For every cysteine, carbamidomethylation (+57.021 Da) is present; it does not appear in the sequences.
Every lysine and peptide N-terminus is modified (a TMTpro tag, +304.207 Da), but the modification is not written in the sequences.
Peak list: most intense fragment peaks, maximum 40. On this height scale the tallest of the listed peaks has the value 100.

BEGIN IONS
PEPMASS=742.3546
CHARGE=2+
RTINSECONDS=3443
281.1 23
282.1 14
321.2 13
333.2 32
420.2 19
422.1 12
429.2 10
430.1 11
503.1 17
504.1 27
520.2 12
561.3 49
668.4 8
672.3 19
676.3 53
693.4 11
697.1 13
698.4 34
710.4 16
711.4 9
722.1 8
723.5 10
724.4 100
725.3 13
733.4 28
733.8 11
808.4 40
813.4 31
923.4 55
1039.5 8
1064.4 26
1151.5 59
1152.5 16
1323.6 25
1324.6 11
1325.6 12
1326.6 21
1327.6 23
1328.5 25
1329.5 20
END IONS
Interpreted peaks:
333.2	y3+ +ASR
561.3	y5+ +LD
281.1	y5++
676.3	y6+ +D
1064.4	y9+ +CLD
420.2	b1+ +D
693.4	b3+ +CL
808.4	b4+ +D
923.4	b5+ +D
1151.5	b7+ +LD
733.4	p-H2O++
1152.5	b7+ isotope
Candidate: DCLDDLDASR 99%
PTMs: only the fixed ones
Molecular formula: C53[13C]7H99N15[15N]2O24S
Mass error: +0.1 ppm
Backbone bonds with an ion: 5 of 9
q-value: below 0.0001
Protein: Adenosine deaminase (KY5_4776c, A0A291QE90)
Protein's organism: Streptomyces formicae
Precursor neutral mass: 1482.695 Da

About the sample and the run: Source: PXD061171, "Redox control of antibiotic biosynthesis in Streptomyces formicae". Source species: Streptomyces formicae. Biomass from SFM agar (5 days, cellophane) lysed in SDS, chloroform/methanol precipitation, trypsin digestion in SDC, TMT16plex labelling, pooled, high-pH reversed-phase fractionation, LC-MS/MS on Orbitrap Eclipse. Recorded for this sample: material: whole-cell biomass; medium: SFM agar; time: 5 days growth. The peptides result from digestion with trypsin. MS/MS on Orbitrap Eclipse, fragmentation by CID. Fragment m/z values are accurate only to about 0.5.